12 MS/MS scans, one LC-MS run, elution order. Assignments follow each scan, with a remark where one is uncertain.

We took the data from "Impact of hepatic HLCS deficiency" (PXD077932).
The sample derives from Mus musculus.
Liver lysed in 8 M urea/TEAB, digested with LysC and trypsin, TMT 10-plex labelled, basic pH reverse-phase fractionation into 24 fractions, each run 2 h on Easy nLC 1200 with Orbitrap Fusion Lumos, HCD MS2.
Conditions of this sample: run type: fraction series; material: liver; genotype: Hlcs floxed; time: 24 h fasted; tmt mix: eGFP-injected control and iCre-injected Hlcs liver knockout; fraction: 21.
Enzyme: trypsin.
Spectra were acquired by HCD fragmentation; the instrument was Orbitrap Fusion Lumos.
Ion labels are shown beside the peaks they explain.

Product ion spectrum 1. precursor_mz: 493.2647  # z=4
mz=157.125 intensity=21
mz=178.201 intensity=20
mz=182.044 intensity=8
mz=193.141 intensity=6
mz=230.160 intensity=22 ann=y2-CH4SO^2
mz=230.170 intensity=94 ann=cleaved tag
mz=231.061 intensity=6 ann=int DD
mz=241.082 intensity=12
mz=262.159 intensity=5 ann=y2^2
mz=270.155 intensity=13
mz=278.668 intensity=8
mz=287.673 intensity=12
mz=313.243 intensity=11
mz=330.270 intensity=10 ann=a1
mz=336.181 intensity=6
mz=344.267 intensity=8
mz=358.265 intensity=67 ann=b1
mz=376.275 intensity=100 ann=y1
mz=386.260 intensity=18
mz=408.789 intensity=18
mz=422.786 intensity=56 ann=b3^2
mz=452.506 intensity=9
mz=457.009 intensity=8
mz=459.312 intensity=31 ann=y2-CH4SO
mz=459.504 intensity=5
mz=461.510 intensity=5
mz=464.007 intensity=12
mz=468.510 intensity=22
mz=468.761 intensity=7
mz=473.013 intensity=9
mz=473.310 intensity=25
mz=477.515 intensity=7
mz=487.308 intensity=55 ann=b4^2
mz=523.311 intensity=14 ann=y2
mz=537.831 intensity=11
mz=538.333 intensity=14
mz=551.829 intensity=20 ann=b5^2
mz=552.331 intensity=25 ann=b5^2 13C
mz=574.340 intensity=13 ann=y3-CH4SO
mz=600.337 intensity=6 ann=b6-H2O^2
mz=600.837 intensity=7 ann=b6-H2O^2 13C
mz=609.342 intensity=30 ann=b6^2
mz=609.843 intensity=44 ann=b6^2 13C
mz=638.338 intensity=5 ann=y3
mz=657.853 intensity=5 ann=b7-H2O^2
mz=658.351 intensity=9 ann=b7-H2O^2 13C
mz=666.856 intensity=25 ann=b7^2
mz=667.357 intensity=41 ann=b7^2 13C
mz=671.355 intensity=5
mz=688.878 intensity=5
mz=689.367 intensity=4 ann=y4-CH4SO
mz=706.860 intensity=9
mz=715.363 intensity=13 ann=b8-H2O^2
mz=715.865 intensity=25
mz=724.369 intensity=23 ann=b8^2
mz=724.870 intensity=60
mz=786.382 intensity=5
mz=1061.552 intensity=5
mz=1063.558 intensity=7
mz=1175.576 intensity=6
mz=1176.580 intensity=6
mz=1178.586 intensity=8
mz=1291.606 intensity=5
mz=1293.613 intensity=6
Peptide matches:
  (tmt)-KK(tmt)EEEDDDM(ox)K(tmt) (prob. 0.90)
Intensity explained: 62%
Source protein: Charged multivesicular body protein 4b (Chmp4b, Q9D8B3)

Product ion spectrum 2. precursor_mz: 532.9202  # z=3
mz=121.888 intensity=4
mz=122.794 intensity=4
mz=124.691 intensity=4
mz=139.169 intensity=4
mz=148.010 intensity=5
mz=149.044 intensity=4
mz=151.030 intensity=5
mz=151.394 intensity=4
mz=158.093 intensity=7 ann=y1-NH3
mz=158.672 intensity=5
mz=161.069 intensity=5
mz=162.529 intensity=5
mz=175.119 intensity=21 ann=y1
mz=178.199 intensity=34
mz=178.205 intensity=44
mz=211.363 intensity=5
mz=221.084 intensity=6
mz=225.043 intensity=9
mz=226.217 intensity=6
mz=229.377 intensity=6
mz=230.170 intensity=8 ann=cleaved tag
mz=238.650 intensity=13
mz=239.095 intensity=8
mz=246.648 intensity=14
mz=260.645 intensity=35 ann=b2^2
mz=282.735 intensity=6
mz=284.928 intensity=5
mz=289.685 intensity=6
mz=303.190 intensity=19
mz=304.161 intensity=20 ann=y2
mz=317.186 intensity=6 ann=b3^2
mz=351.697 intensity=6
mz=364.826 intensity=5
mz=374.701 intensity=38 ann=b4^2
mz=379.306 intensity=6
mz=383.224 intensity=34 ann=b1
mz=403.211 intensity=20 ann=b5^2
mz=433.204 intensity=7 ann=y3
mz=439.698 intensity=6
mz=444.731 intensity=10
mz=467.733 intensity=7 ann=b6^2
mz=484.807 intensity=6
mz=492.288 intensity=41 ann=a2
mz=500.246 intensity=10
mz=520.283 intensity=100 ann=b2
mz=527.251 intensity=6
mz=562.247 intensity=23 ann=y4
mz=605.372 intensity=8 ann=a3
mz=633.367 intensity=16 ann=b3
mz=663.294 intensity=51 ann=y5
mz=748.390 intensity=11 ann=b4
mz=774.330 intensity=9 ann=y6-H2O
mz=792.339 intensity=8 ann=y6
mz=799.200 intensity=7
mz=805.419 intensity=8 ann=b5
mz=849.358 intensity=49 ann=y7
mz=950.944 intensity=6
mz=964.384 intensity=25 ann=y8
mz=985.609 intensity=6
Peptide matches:
  (tmt)-H(ox)HLDGETEEER (prob. 0.75)

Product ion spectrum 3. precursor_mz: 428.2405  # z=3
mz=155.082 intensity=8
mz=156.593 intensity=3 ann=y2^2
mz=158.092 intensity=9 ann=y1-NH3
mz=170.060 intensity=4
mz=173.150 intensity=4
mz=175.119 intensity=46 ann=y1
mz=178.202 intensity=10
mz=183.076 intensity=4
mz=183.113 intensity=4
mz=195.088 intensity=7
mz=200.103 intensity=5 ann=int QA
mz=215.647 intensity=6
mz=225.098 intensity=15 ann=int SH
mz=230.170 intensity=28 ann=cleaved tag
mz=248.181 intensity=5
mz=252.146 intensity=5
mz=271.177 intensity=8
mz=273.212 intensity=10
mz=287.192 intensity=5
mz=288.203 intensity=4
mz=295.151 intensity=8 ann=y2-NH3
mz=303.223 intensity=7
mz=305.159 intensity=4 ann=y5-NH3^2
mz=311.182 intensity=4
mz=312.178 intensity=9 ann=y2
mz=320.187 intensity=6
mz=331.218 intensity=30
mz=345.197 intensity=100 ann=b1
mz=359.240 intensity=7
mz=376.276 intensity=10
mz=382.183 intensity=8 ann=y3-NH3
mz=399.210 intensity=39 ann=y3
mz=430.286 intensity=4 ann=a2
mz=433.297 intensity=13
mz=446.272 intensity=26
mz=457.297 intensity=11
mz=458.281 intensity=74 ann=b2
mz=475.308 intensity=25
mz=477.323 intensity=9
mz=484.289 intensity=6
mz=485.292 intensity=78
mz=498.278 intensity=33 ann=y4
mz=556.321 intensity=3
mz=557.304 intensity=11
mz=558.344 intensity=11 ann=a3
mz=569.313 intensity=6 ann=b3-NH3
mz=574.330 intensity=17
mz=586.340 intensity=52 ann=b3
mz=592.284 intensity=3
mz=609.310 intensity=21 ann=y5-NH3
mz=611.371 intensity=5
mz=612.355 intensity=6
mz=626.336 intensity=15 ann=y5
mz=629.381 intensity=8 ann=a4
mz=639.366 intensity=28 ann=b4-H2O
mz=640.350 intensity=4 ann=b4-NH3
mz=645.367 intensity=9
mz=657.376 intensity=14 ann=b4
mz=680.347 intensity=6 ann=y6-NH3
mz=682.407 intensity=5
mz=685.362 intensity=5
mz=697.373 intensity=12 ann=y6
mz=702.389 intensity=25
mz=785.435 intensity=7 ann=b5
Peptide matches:
  (tmt)-N(deam)LQAQVSHR (prob. 0.99)
Intensity explained: 58%

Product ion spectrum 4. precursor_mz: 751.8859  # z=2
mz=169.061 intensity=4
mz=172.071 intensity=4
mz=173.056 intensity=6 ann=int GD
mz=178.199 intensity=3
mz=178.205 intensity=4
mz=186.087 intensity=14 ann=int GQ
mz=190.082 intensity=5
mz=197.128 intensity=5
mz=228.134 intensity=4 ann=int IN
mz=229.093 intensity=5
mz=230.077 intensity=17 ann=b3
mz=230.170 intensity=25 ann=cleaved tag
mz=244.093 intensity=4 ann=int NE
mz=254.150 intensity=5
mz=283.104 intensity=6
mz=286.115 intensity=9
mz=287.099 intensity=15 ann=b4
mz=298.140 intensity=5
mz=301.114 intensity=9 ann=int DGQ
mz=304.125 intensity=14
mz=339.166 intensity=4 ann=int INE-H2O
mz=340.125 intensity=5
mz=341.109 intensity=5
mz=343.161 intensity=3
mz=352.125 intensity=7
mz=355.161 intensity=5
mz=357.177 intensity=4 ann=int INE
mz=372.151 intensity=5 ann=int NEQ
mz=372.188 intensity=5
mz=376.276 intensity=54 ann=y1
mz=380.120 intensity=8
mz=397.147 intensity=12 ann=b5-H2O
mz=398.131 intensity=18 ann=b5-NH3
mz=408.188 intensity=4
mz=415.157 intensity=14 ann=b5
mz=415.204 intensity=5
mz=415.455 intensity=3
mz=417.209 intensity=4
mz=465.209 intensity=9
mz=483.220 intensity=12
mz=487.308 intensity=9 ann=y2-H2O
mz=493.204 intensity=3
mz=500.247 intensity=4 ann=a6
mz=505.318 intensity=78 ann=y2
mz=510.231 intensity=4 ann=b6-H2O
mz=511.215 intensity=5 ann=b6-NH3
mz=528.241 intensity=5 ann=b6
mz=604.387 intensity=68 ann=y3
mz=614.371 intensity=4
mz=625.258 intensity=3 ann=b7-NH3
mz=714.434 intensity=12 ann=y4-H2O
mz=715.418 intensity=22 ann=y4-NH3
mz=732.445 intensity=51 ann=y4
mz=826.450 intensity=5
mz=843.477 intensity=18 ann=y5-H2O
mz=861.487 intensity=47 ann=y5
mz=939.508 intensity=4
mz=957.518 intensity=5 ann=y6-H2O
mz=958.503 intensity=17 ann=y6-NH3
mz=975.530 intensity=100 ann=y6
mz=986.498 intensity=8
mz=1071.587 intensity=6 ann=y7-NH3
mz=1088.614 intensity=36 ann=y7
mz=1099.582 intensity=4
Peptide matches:
  GGDGQINEQVEK(tmt) (prob. 0.99)
Intensity explained: 80%
Source protein: Peroxisomal membrane protein PEX14 (Pex14, Q9R0A0)

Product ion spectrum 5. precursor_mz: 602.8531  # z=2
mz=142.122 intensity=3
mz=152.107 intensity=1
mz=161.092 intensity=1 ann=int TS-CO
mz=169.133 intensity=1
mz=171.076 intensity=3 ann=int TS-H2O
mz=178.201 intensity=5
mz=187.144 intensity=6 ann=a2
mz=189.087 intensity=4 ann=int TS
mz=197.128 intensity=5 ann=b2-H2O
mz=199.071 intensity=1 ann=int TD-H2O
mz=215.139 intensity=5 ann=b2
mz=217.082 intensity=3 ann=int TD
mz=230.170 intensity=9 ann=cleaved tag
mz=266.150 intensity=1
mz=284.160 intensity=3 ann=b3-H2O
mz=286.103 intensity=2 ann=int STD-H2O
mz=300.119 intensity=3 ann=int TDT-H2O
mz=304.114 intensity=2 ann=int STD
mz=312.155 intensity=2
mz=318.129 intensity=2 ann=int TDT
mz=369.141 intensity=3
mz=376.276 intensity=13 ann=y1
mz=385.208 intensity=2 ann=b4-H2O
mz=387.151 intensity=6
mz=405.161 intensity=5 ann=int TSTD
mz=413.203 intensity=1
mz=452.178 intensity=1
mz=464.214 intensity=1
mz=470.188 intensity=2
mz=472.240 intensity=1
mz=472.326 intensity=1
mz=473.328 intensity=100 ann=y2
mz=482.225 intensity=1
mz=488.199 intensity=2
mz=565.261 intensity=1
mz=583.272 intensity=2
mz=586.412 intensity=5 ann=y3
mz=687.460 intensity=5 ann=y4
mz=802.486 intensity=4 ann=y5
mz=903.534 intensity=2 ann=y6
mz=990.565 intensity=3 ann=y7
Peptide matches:
  LTSTDTIPK(tmt) (prob. 0.99)
Intensity explained: 84%
Source protein: Protein 4.1 (Epb41, P48193)

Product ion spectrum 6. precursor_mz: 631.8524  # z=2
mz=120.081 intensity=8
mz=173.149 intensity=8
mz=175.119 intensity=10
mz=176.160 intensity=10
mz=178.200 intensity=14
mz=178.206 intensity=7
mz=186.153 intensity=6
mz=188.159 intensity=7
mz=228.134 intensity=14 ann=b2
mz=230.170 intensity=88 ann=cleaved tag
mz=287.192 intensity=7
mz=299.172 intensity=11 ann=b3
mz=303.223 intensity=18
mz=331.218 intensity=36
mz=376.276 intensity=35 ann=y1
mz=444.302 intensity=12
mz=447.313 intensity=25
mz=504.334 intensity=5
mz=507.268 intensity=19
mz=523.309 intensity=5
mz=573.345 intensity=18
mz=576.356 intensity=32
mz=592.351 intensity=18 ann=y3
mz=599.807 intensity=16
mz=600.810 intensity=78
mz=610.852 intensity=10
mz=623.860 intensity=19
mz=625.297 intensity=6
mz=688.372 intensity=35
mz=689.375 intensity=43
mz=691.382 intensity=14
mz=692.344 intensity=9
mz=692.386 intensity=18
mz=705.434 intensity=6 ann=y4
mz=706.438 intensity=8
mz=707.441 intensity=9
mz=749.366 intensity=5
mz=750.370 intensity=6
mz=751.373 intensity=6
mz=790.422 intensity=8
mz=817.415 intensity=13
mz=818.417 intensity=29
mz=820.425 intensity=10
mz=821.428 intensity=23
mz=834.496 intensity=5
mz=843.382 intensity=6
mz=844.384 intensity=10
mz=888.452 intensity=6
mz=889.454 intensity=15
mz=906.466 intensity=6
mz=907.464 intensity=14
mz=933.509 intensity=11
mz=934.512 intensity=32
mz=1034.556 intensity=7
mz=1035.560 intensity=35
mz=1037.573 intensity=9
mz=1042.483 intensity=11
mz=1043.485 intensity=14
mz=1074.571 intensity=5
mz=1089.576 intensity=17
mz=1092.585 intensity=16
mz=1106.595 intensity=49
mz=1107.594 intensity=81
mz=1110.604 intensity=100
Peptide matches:
  VQAMQISEK(tmt) (prob. 0.70)

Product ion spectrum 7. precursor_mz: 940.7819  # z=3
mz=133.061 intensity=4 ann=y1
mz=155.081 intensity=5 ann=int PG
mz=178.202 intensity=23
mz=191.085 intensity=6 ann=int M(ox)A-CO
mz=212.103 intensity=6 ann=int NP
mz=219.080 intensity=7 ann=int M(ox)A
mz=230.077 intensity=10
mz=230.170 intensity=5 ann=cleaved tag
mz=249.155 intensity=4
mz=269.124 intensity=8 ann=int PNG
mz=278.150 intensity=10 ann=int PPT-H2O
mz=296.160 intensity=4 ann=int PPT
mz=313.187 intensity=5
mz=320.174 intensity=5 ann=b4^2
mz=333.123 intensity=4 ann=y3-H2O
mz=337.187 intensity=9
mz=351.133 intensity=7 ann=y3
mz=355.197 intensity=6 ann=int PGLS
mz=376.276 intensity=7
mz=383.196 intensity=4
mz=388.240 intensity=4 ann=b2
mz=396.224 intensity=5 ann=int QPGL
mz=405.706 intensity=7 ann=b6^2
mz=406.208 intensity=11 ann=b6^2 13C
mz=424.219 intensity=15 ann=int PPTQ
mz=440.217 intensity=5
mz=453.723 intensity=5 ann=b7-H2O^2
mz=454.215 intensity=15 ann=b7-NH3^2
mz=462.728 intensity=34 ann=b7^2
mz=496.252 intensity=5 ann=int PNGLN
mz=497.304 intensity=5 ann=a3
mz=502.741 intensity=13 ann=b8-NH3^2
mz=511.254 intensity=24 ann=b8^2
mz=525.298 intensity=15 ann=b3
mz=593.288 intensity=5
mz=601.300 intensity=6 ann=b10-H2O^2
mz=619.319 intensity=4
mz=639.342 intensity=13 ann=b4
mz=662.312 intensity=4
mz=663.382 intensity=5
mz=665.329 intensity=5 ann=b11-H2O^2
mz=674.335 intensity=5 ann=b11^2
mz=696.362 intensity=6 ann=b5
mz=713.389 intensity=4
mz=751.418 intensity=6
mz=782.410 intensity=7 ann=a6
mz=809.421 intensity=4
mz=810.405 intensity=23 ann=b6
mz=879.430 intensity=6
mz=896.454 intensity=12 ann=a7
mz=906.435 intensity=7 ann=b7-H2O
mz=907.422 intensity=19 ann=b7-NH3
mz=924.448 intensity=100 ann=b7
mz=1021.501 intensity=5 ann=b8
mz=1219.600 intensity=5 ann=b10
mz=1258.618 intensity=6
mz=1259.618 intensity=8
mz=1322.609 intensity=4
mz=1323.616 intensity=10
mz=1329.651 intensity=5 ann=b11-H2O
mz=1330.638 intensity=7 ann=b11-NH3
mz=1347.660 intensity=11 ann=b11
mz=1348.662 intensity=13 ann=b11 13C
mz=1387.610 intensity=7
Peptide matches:
  (tmt)-GTHNGNNPPTQPGLSPNGLNSGQM(ox)AN as its M+1 isotope (prob. 0.70)
  (tmt)-GTHNGNNPPTQPGLSPN(deam)GLNSGQM(ox)AN (prob. 0.15)
The 1 Da shift has two readings: isotope or deamidation.
Source protein: Hepatic sodium/bile acid cotransporter (Slc10a1, O08705)

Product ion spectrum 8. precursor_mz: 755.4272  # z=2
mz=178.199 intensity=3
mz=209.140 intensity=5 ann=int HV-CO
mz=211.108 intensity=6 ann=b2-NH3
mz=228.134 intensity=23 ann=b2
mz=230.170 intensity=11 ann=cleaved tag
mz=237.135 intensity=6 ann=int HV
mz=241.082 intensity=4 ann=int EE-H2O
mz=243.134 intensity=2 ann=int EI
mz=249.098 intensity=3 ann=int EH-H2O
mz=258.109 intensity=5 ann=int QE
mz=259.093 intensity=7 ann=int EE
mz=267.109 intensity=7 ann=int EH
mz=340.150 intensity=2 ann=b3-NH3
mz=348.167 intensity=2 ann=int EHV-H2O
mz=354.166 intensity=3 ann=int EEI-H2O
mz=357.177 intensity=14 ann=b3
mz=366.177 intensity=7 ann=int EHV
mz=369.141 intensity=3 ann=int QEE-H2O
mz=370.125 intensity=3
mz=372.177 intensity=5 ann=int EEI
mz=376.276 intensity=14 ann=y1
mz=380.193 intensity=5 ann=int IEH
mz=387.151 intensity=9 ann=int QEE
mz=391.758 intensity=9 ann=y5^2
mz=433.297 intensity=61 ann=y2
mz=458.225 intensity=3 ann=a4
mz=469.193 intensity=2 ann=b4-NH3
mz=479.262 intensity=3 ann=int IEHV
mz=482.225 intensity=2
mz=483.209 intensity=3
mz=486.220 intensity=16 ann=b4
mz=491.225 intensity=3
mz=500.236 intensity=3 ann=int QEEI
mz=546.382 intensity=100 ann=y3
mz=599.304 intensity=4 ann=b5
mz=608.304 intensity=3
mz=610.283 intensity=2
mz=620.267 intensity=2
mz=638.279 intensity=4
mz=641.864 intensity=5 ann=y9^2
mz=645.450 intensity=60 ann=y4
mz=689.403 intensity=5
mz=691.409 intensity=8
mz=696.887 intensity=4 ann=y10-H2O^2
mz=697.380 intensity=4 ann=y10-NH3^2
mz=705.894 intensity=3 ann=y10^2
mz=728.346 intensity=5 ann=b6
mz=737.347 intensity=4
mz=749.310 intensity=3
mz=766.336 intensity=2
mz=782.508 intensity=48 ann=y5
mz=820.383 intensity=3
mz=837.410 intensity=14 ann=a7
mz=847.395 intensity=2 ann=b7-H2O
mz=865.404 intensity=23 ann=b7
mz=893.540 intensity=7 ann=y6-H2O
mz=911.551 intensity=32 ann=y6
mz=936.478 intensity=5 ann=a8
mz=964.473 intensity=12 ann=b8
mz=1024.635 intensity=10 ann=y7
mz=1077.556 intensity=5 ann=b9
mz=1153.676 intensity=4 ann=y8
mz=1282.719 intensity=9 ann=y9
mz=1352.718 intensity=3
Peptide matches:
  VQEEIEHVIGK(tmt) (prob. 0.99)
Intensity explained: 92%

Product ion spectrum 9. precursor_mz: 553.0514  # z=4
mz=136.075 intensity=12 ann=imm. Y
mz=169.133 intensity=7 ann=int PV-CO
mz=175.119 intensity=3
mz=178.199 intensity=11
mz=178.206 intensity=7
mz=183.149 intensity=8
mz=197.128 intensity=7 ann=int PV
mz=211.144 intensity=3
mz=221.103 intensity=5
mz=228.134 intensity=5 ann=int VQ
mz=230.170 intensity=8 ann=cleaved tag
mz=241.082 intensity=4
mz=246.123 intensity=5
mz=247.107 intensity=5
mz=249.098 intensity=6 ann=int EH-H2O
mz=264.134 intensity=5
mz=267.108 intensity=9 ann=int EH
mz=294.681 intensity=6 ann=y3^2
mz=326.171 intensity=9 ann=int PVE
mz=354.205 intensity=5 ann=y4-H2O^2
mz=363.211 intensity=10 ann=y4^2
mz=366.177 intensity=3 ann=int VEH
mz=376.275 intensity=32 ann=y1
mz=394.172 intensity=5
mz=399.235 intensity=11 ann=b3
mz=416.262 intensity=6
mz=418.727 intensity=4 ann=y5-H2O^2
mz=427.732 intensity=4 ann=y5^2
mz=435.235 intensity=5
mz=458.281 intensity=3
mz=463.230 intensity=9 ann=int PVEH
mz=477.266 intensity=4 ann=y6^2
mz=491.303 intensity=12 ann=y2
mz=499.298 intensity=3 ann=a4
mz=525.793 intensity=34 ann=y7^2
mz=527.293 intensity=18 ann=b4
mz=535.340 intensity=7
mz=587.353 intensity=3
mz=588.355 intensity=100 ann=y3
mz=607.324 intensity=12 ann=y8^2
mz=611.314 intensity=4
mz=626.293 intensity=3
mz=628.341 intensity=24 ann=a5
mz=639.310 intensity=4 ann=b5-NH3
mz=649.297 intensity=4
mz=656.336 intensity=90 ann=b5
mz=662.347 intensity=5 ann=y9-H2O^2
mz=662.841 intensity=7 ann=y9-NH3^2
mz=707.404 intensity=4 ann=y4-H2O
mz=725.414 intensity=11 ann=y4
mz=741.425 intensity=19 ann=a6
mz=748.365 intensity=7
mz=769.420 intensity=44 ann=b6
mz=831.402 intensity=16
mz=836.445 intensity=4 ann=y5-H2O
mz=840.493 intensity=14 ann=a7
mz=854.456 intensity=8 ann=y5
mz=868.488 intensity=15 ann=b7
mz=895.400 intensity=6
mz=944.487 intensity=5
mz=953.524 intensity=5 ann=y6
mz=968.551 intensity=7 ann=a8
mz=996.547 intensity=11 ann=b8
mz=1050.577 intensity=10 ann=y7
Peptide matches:
  RELQELVQYPVEHPDK(tmt) (prob. 0.99)
Intensity explained: 82%
Source protein: Transitional endoplasmic reticulum ATPase (Vcp, Q01853)

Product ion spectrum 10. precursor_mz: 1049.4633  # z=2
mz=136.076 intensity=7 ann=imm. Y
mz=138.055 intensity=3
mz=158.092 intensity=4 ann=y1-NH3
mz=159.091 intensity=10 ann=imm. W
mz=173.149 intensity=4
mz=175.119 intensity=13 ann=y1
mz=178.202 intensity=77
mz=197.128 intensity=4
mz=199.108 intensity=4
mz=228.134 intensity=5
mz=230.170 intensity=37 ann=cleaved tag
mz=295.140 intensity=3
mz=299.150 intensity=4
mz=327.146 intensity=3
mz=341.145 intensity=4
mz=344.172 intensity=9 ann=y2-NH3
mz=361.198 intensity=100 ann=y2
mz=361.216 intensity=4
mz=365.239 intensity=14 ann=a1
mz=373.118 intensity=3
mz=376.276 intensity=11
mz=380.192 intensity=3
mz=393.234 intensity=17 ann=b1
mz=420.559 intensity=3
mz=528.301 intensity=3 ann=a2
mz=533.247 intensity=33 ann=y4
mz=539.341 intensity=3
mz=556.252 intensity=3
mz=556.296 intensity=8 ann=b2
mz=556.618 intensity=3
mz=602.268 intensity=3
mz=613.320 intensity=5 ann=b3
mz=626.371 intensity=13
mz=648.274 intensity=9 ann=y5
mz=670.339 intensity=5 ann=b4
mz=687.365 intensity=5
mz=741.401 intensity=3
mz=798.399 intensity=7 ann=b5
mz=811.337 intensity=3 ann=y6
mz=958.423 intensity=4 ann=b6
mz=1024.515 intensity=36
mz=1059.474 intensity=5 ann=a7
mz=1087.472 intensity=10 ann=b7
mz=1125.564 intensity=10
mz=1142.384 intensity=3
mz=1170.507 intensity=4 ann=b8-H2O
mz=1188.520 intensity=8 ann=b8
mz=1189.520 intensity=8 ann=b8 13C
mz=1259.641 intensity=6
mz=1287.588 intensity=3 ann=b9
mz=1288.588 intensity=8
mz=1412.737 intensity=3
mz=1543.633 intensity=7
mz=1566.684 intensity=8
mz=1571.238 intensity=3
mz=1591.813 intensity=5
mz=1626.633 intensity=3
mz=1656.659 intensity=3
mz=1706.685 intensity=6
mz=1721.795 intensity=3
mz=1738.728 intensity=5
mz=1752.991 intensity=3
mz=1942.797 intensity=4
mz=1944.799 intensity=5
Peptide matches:
  (tmt)-YYGGQC(cam)ETVYN(deam)GDWR (prob. 0.90)
Intensity explained: 53%
Source protein: Complement component C8 alpha chain (C8a, Q8K182)

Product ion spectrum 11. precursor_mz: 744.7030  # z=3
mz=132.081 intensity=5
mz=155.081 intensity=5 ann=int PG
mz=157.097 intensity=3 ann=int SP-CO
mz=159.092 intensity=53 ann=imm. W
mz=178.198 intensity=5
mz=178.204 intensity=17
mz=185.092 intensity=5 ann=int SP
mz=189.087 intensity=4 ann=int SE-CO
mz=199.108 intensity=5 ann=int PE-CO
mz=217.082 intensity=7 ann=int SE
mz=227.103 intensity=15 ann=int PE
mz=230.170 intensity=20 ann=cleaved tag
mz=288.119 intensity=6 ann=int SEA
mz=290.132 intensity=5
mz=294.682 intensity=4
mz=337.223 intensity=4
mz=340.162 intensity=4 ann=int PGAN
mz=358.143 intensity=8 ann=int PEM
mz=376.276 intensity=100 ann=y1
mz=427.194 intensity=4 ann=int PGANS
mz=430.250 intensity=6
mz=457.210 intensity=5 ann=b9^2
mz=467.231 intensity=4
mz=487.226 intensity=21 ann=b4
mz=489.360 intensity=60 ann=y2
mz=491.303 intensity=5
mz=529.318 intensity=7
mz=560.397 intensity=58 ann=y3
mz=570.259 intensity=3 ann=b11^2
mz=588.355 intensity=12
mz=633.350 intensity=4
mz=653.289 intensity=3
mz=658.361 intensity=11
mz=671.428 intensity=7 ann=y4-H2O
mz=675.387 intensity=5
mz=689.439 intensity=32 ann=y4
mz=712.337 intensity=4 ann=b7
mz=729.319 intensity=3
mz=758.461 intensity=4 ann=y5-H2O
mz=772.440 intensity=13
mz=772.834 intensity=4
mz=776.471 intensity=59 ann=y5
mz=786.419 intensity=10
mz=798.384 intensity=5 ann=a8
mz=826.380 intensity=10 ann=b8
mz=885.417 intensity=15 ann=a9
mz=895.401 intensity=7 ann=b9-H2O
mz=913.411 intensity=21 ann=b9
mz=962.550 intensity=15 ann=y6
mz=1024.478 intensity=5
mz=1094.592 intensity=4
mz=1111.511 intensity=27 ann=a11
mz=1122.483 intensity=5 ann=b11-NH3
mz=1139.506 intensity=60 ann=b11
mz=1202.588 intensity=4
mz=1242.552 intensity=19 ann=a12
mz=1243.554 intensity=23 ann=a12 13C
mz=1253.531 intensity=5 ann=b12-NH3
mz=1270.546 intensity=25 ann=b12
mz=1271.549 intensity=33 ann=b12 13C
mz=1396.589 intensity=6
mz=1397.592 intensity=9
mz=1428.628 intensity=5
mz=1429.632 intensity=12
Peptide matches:
  DNTRPGANSPEMWSEAIK(tmt) (prob. 0.99)
Intensity explained: 82%
Source protein: ATP-dependent RNA helicase DDX1 (Ddx1, Q91VR5)

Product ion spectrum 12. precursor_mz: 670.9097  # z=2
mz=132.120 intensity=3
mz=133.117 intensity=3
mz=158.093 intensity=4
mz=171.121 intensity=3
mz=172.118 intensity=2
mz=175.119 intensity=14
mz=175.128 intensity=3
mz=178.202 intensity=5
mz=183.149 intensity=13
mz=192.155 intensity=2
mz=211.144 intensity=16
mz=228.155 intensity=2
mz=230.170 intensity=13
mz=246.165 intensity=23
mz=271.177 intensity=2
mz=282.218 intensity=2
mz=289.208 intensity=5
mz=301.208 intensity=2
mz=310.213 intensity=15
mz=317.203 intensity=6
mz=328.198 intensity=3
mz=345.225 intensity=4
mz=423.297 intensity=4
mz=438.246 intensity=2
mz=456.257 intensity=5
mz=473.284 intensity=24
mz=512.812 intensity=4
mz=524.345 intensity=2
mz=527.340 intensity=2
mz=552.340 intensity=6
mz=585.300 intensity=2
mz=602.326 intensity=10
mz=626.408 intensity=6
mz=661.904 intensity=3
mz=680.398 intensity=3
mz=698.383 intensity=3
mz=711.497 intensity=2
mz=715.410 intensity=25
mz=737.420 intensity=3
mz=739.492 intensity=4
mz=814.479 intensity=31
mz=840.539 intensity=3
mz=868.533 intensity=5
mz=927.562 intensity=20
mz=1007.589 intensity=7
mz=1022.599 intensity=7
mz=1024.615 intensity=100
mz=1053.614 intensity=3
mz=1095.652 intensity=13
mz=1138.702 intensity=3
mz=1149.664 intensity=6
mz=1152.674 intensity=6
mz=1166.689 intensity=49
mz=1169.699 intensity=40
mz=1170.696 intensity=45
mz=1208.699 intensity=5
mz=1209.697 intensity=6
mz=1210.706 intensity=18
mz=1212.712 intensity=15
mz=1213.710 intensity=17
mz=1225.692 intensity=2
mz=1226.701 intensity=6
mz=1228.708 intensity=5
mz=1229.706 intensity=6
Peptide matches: no reliable match